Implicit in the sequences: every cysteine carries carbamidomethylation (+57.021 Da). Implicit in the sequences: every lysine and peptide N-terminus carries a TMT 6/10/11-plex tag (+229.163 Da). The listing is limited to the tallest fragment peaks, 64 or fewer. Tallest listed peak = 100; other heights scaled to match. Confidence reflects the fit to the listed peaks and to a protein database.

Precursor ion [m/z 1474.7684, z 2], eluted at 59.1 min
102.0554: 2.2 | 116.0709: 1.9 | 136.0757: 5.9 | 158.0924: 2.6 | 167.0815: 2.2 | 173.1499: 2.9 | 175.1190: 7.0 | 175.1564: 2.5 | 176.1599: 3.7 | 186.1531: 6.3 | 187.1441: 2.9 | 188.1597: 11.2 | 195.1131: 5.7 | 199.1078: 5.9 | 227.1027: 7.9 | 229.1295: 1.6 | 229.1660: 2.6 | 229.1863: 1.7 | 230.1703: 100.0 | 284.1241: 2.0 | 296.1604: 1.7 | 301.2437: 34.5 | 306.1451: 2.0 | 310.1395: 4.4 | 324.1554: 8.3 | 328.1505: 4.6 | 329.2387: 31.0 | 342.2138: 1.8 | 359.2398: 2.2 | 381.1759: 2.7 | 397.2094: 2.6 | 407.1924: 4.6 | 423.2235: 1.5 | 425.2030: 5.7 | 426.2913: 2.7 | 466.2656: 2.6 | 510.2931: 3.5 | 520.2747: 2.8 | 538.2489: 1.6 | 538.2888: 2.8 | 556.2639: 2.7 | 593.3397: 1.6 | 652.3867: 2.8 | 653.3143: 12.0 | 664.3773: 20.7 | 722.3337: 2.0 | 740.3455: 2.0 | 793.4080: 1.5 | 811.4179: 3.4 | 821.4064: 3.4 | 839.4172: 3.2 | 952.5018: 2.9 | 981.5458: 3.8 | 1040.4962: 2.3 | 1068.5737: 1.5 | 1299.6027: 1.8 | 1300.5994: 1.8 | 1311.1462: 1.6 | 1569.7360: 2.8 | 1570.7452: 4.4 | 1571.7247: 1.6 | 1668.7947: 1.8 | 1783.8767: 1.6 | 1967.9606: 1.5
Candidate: VPPETIDSVIVGNVMQSSSDAAYLAR, 0.99
Mass error: +2.0 ppm
Intensity explained: 72%
Organism: Mus musculus
Measured neutral mass: 2947.522 Da
Order not shown by the fragments: P3-E4, T5-D7, V9-I10, G12-V14, M15-Q16, S17-D20, A22-Y23, L24-A25
Labelled peaks:
175.1190 y1
359.2398 y3
593.3397 y5
664.3773 y6
1040.4962 y10
1299.6027 y12
1569.7360 y15
1668.7947 y16
329.2387 b1
426.2913 b2
652.3867 b4
981.5458 b7
1068.5737 b8
158.0924 y1-NH3
229.1295 y2-NH3
342.2138 y3-NH3
301.2437 a1
306.1451 internal-AAY
310.1395 internal-PET-H2O
324.1554 internal-PPE
328.1505 internal-PET
425.2030 internal-PPET
538.2888 internal-PPETI
556.2639 internal-PETID
653.3143 internal-PPETID
102.0554 imm E
136.0757 imm Y
230.1703 intact tag
1300.5994 y12 isotope
1570.7452 y15 isotope

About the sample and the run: Organism(s): Mus musculus. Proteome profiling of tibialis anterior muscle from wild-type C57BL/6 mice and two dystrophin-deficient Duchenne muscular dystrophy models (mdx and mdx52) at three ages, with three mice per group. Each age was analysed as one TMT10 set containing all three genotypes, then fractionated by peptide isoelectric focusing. The protein sample was treated with trypsin for digestion. For these measurements the instrument was Q Exactive and fragmentation was done by HCD.